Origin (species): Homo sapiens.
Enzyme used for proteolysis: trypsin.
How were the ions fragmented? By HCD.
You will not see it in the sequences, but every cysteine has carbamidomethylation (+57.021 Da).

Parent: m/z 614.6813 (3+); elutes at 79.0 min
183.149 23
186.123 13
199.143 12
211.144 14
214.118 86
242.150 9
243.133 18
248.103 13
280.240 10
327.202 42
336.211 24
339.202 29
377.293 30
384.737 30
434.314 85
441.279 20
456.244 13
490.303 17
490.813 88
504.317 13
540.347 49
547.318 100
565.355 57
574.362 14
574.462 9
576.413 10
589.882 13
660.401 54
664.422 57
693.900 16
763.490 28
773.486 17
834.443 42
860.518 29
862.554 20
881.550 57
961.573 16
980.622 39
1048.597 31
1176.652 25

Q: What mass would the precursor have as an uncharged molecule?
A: Evaluating 3 × (m/z − 1.00728) gives 1841.022 Da.

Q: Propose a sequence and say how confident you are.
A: (carb)-AVLEPIQSTSLIGTLTR
Chance of being right: 99%

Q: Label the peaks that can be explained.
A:
y5	547.318
b2	214.118
y6	660.401
b3	327.202
y10	1048.597
internal PIQ	339.202
y8	860.518
y11	1176.652
y7	773.486
y9	961.573
y13(2+)	693.900
a2	186.123
b4	456.244

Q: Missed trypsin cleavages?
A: There are none.

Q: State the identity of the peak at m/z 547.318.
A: m/z 547.318 is y5: the last 5 residues (GTLTR), charge 1+.